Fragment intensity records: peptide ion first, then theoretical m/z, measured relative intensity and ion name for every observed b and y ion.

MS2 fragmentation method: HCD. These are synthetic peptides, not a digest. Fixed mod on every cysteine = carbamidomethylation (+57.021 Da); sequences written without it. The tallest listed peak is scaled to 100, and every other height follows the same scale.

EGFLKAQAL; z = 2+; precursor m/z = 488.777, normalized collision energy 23
(132.102; 100) = y(1)
(187.071; 17) = b(2)
(203.139; 95) = y(2)
(322.211; 2) = y(6) 2+
(331.198; 6) = y(3)
(334.140; 23) = b(3)
(387.711; 3) = b(7) 2+
(395.745; 13) = y(7) 2+
(402.235; 13) = y(4)
(423.229; 14) = b(8) 2+
(424.255; 1) = y(8) 2+
(447.224; 8) = b(4)
(530.330; 90) = y(5)
(575.319; 2) = b(5)
(643.414; 54) = y(6)
(646.356; 6) = b(6)
(774.414; 32) = b(7)
(790.482; 22) = y(7)
(845.452; 42) = b(8)
(847.504; 11) = y(8)

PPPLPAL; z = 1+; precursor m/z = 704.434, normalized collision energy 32
(195.113; 12) = b(2)
(203.139; 1) = y(2)
(292.166; 2) = b(3)
(300.192; 48) = y(3)
(405.250; 50) = b(4)
(413.276; 4) = y(4)
(502.302; 1) = b(5)
(510.329; 10) = y(5)
(573.340; 3) = b(6)
(607.381; 100) = y(6)

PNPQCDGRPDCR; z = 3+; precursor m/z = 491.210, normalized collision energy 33
(175.119; 3) = y(1)
(212.103; 28) = b(2)
(335.150; 52) = y(2)
(380.680; 23) = y(6) 2+
(438.193; 3) = y(7) 2+
(518.208; 11) = y(8) 2+
(547.229; 6) = y(4)
(582.238; 7) = y(9) 2+
(630.764; 100) = y(10) 2+
(687.786; 19) = y(11) 2+
(712.272; 1) = b(6)
(760.352; 3) = y(6)

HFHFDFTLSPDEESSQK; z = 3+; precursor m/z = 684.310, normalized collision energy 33
(147.113; 8) = y(1)
(275.171; 6) = y(2)
(285.135; 29) = b(2)
(342.648; 62) = b(5) 2+
(362.203; 12) = y(3)
(416.182; 23) = b(6) 2+
(422.194; 14) = b(3)
(449.235; 25) = y(4)
(460.204; 66) = y(8) 2+
(466.706; 34) = b(7) 2+
(503.720; 7) = y(9) 2+
(523.248; 6) = b(8) 2+
(560.262; 3) = y(10) 2+
(566.764; 7) = b(9) 2+
(569.262; 7) = b(4)
(578.278; 13) = y(5)
(684.289; 28) = b(5)
(707.321; 23) = y(6)
(822.348; 36) = y(7)
(831.357; 20) = b(6)
(919.400; 100) = y(8)
(932.405; 16) = b(7)
(1006.432; 44) = y(9)
(1045.489; 4) = b(8)
(1119.516; 12) = y(10)
(1132.521; 4) = b(9)

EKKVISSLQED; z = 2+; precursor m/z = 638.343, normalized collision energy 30
(134.045; 81) = y(1)
(263.087; 92) = y(2)
(391.146; 81) = y(3)
(485.308; 36) = b(4)
(507.303; 56) = b(9) 2+
(571.824; 61) = b(10) 2+
(573.822; 22) = y(10) 2+
(598.392; 100) = b(5)
(678.294; 36) = y(6)
(685.424; 33) = b(6)
(772.456; 28) = b(7)
(885.540; 100) = b(8)
(1013.599; 94) = b(9)